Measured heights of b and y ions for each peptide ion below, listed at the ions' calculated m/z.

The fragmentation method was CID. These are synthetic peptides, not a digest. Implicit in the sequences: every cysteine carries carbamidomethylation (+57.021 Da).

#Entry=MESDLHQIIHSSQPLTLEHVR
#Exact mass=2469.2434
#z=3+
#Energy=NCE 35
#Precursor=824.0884
m/z (Th) | INTENSITY % | Ion
---: | ---: | ---:
261.0904 | 4 | b2
270.6481 | 3 | y4++
274.1874 | 1 | y2
327.1901 | 3 | y5++
357.1498 | 4 | b6++
411.2463 | 7 | y3
434.2560 | 3 | y7++
463.1493 | 1 | b4
477.7211 | 3 | b8++
482.7823 | 18 | y8++
534.2631 | 6 | b9++
540.2889 | 15 | y4
546.8116 | 3 | y9++
576.2334 | 4 | b5
590.3276 | 3 | y10++
602.7926 | 12 | b10++
633.8437 | 12 | y11++
646.3086 | 10 | b11++
653.3729 | 69 | y5
689.8246 | 6 | b12++
702.3731 | 21 | y12++
713.2923 | 16 | b6
753.8539 | 60 | b13++
754.4206 | 49 | y6
758.9152 | 19 | y13++
802.3803 | 33 | b14++
815.4572 | 24 | y14++
841.3509 | 10 | b7
858.9223 | 19 | b15++
867.5047 | 6 | y7
879.4865 | 10 | y15++
909.4462 | 7 | b16++
948.0159 | 16 | y16++
954.4349 | 19 | b8
964.5574 | 100 | y8
965.9882 | 37 | b17++
1004.5580 | 22 | y17++
1030.5095 | 15 | b18++
1062.0714 | 4 | y18++
1067.5190 | 19 | b9
1092.6160 | 12 | y9
1099.0389 | 6 | b19++
1105.5874 | 27 | y19++
1148.5731 | 9 | b20++
1170.1088 | 9 | y20++
1179.6481 | 13 | y10
1204.5779 | 9 | b10
1266.6801 | 13 | y11
1291.6100 | 1 | b11
1378.6420 | 3 | b12
1506.7006 | 7 | b13
$$$$

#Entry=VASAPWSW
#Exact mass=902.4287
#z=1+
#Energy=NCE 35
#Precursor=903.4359
m/z (Th) | INTENSITY % | Ion
---: | ---: | ---:
292.1292 | 1 | y2
426.2347 | 1 | b5
478.2085 | 2 | y3
575.2612 | 100 | y4
612.3140 | 4 | b6
646.2984 | 11 | y5
699.3461 | 9 | b7
733.3304 | 7 | y6
$$$$

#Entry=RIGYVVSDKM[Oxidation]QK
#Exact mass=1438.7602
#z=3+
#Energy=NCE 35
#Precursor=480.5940
m/z (Th) | INTENSITY % | Ion
---: | ---: | ---:
275.6545 | 20 | y4++
327.2139 | 4 | b3
333.1680 | 2 | y5++
344.7107 | 9 | b6++
376.6840 | 31 | y6++
388.2267 | 4 | b7++
422.2068 | 16 | y3
426.2182 | 24 | y7++
475.7524 | 4 | y8++
490.2773 | 31 | b4
550.3018 | 9 | y4
589.3456 | 100 | b5
642.3369 | 2 | y11++
647.3347 | 9 | b11++
665.3287 | 11 | y5
688.4141 | 40 | b6
752.3607 | 44 | y6
775.4461 | 4 | b7
851.4291 | 9 | y7
890.4730 | 13 | b8
1018.5680 | 2 | b9
$$$$

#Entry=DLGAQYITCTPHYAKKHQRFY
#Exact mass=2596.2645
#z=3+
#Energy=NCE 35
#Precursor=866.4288
m/z (Th) | INTENSITY % | Ion
---: | ---: | ---:
286.1397 | 5 | b3
357.1768 | 4 | b4
485.2354 | 4 | b5
503.7827 | 2 | y7++
539.3013 | 2 | y8++
613.3093 | 5 | y4
620.8329 | 4 | y9++
648.2988 | 8 | b6
689.3624 | 4 | y10++
737.8887 | 17 | y11++
750.3682 | 9 | y5
760.8456 | 1 | b13++
761.3828 | 7 | b7
788.4126 | 13 | y12++
796.3641 | 1 | b14++
868.4279 | 2 | y13++
878.4631 | 3 | y6
918.9518 | 87 | y14++
924.4591 | 4 | b16++
975.4938 | 77 | y15++
1006.5581 | 1 | y7
1022.4612 | 2 | b9
1057.0178 | 100 | b18++
1077.5952 | 2 | y8
1121.0547 | 46 | y17++
1123.5088 | 3 | b10
1156.5732 | 8 | y18++
1185.0840 | 29 | y19++
$$$$

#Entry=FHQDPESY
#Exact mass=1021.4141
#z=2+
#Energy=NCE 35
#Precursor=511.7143
m/z (Th) | INTENSITY % | Ion
---: | ---: | ---:
182.0812 | 51 | y1
269.1132 | 72 | y2
285.1346 | 7 | b2
313.1401 | 2 | b5++
377.6614 | 3 | b6++
398.1558 | 3 | y3
413.1932 | 10 | b3
421.1774 | 38 | b7++
438.1801 | 2 | y7++
495.2086 | 34 | y4
528.2201 | 38 | b4
610.2355 | 5 | y5
625.2729 | 3 | b5
738.2941 | 5 | y6
754.3155 | 100 | b6
841.3475 | 91 | b7
$$$$

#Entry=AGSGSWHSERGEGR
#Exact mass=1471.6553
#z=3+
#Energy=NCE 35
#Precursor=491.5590
m/z (Th) | INTENSITY % | Ion
---: | ---: | ---:
216.0979 | 3 | b3
232.1404 | 14 | y2
273.1194 | 2 | b4
287.6564 | 8 | y5++
342.1484 | 5 | b7++
352.1777 | 5 | y6++
360.1514 | 2 | b5
395.6937 | 42 | y7++
418.2045 | 5 | y4
450.1858 | 5 | b9++
464.2232 | 54 | y8++
528.2363 | 6 | b10++
546.2307 | 2 | b6
556.7470 | 2 | b11++
557.2629 | 38 | y9++
574.3056 | 5 | y5
600.7789 | 48 | y10++
621.2683 | 26 | b12++
629.2896 | 88 | y11++
649.7791 | 3 | b13++
672.8056 | 100 | y12++
683.2896 | 8 | b7
701.3163 | 51 | y13++
$$$$

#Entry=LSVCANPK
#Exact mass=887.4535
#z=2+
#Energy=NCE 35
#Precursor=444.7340
m/z (Th) | INTENSITY % | Ion
---: | ---: | ---:
147.1128 | 1 | y1
201.1234 | 21 | b2
244.1656 | 18 | y2
300.1918 | 3 | b3
344.6760 | 39 | y6++
358.2085 | 27 | y3
388.1920 | 2 | y7++
429.2456 | 48 | y4
460.2224 | 9 | b4
531.2595 | 7 | b5
589.2762 | 100 | y5
645.3025 | 9 | b6
688.3447 | 69 | y6
775.3767 | 24 | y7
$$$$

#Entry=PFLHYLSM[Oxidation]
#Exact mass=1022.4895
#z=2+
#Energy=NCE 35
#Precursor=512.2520
m/z (Th) | INTENSITY % | Ion
---: | ---: | ---:
166.0532 | 34 | y1
245.1284 | 16 | b2
253.0853 | 84 | y2
329.6710 | 4 | b5++
358.2125 | 8 | b3
366.1693 | 29 | y3
386.2130 | 6 | b6++
390.1915 | 5 | y6++
429.7291 | 17 | b7++
463.7257 | 4 | y7++
495.2714 | 46 | b4
529.2327 | 32 | y4
658.3348 | 42 | b5
666.2916 | 10 | y5
771.4188 | 100 | b6
779.3756 | 33 | y6
858.4509 | 61 | b7
926.4440 | 9 | y7
$$$$

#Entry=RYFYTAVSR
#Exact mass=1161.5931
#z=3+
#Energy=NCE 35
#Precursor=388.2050
m/z (Th) | INTENSITY % | Ion
---: | ---: | ---:
175.1190 | 34 | y1
181.1133 | 6 | y3++
216.6319 | 19 | y4++
262.1510 | 38 | y2
267.1557 | 16 | y5++
315.6554 | 8 | b4++
320.1717 | 7 | b2
348.6874 | 12 | y6++
361.2194 | 100 | y3
366.1792 | 80 | b5++
401.6978 | 53 | b6++
422.2216 | 3 | y7++
432.2565 | 69 | y4
451.2320 | 53 | b7++
467.2401 | 24 | b3
494.7480 | 13 | b8++
503.7533 | 9 | y8++
533.3042 | 27 | y5
630.3035 | 28 | b4
731.3511 | 20 | b5
802.3882 | 10 | b6
$$$$

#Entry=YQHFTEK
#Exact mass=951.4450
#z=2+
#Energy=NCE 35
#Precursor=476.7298
m/z (Th) | INTENSITY % | Ion
---: | ---: | ---:
147.1128 | 3 | y1
276.1554 | 7 | y2
292.1292 | 27 | b2
331.1689 | 15 | y5++
377.2031 | 11 | y3
395.1981 | 4 | y6++
429.1881 | 15 | b3
524.2715 | 19 | y4
576.2565 | 6 | b4
661.3304 | 100 | y5
677.3042 | 5 | b5
789.3890 | 7 | y6
806.3468 | 14 | b6
$$$$

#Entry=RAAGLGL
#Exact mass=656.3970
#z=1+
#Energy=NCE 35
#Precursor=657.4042
m/z (Th) | INTENSITY % | Ion
---: | ---: | ---:
189.1234 | 2 | y2
228.1455 | 25 | b2
299.1826 | 14 | b3
302.2074 | 3 | y3
356.2041 | 22 | b4
359.2289 | 4 | y4
430.2660 | 5 | y5
469.2881 | 29 | b5
501.3031 | 16 | y6
526.3096 | 100 | b6
$$$$

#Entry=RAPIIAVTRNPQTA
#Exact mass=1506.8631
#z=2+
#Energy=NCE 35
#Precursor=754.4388
m/z (Th) | INTENSITY % | Ion
---: | ---: | ---:
228.1455 | 7 | b2
325.1983 | 4 | b3
361.2396 | 4 | b7++
416.2140 | 16 | y4
438.2823 | 9 | b4
479.2592 | 3 | y9++
489.8140 | 64 | b9++
530.2569 | 7 | y5
546.8354 | 79 | b10++
551.3664 | 23 | b5
592.3433 | 7 | y11++
595.3618 | 7 | b11++
622.4035 | 31 | b6
659.3911 | 13 | b12++
676.3882 | 14 | y13++
686.3580 | 11 | y6
709.9150 | 100 | b13++
721.4719 | 53 | b7
787.4057 | 13 | y7
822.5196 | 10 | b8
886.4741 | 20 | y8
957.5112 | 24 | y9
978.6207 | 10 | b9
1070.5953 | 19 | y10
1092.6637 | 6 | b10
1280.7321 | 74 | y12
1317.7750 | 1 | b12
1351.7692 | 40 | y13
$$$$

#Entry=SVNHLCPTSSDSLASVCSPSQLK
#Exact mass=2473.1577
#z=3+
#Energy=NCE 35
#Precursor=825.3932
m/z (Th) | INTENSITY % | Ion
---: | ---: | ---:
260.1969 | 5 | y2
276.1505 | 1 | b5++
388.2554 | 3 | y3
410.2051 | 3 | y7++
455.2160 | 4 | b8++
459.7393 | 9 | y8++
475.2875 | 6 | y4
498.7320 | 5 | b9++
503.2553 | 4 | y9++
538.7739 | 8 | y10++
542.2480 | 4 | b10++
551.2936 | 6 | b5
572.3402 | 82 | y5
595.3159 | 6 | y11++
599.7615 | 8 | b11++
638.8319 | 10 | y12++
643.2775 | 18 | b12++
659.3723 | 87 | y6
696.3454 | 14 | y13++
699.8195 | 49 | b13++
711.3243 | 33 | b6
735.3381 | 100 | b14++
739.8614 | 8 | y14++
778.8541 | 65 | b15++
783.3774 | 13 | y15++
808.3770 | 66 | b7
819.4029 | 87 | y7
828.3883 | 3 | b16++
882.4276 | 11 | y17++
908.4036 | 76 | b17++
909.4247 | 42 | b8
918.4713 | 33 | y8
951.9197 | 77 | b18++
962.4430 | 3 | y18++
996.4567 | 4 | b9
1000.4460 | 6 | b19++
1005.5034 | 71 | y9
1018.9850 | 3 | y19++
1043.9620 | 13 | b20++
1076.5405 | 41 | y10
1083.4888 | 5 | b10
1087.5144 | 5 | y20++
1107.9913 | 52 | b21++
1144.5359 | 4 | y21++
1164.5333 | 67 | b22++
1198.5157 | 4 | b11
1276.6566 | 3 | y12
1285.5477 | 4 | b12
1391.6835 | 3 | y13
1398.6318 | 9 | b13
1469.6689 | 5 | b14
$$$$